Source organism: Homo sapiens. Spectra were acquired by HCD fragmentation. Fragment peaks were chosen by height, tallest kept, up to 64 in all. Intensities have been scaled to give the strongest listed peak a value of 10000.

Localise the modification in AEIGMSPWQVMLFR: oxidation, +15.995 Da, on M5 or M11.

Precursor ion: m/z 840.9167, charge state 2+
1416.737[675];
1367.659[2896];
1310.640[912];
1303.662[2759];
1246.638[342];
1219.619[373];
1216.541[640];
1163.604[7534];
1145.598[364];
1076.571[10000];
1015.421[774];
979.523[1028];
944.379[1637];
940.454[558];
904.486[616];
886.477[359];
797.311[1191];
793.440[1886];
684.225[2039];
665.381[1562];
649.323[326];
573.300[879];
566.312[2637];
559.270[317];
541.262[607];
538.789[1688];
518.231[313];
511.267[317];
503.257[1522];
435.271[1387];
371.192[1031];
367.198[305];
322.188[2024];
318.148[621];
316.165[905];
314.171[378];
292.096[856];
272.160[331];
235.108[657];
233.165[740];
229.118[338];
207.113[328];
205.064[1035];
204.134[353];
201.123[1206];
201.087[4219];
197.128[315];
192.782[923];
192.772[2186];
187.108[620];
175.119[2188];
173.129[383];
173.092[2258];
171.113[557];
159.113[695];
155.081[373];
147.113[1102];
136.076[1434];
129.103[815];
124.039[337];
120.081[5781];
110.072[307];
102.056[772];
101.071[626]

Localized to M5: AEIGM[+15.9949]SPWQVMLFR. When tested against y4+ at 566.312, y8+ at 1076.571 and y9+ at 1163.604, the placement at M5 holds and the placement at M11 does not.

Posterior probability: 0.99
Labelled peaks: 175.12 is y1+, 322.19 is y2+, 435.27 is y3+, 566.31 is y4+, 665.38 is y5+, 793.44 is y6+, 979.52 is y7+, 1076.57 is y8+, 538.79 is y8++, 1163.60 is y9+, 1310.64 is y10+, 1367.66 is y11+, 201.09 is b2+, 314.17 is b3+, 371.19 is b4+, 518.23 is b5+, 1145.60 is y9-H2O+, 573.30 is y9-H2O++, 1246.64 is y10-CH4SO+, 1303.66 is y11-CH4SO+, 1416.74 is y12-CH4SO+, 541.26 is b6-CH4SO+, 173.09 is a2+, 171.11 is int. IG, 205.06 is int. GM[+15.9949], 292.10 is int. GM[+15.9949]S, 318.15 is int. IGM[+15.9949], 511.27 is int. PWQV, 101.07 is immonium Q, 102.06 is immonium E, 120.08 is immonium F